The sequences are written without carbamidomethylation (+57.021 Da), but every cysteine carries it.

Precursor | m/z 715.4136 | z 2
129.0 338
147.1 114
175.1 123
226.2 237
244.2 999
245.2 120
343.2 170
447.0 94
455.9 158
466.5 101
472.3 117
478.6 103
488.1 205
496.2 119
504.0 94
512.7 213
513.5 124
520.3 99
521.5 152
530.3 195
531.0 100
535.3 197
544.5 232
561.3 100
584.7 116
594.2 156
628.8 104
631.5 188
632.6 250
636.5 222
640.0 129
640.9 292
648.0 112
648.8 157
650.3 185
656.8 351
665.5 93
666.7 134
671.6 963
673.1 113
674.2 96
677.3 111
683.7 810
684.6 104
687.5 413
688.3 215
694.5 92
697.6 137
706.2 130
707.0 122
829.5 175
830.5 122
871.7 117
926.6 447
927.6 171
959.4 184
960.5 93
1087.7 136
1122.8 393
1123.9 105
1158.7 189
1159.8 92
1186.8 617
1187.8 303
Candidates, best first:
- RKIDAVGM(ox)SLVPK (confidence 0.50)
- RKLDAVGM(ox)SLVPK (confidence 0.50)
These differ only by I and L, which have the same mass.
Observed mass: 1428.813 Da
Fragment ions (top candidate): 244.2 y2 | 683.7 b6 | 1186.8 b11 | 129.0 a1 or y1-H2O | 1187.8 b11 13C | 226.2 y2-H2O | 343.2 y3 | 1087.7 b10 | 496.2 b4-NH3 | 147.1 y1 | 684.6 b6 13C | 665.5 b6-H2O

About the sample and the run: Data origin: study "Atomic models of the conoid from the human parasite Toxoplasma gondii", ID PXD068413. The sample analysed here came from Toxoplasma gondii. Proteins were proteolysed with trypsin. What were the spectra measured on? Orbitrap Eclipse. MS2 resolution: low (0.5 m/z tolerance).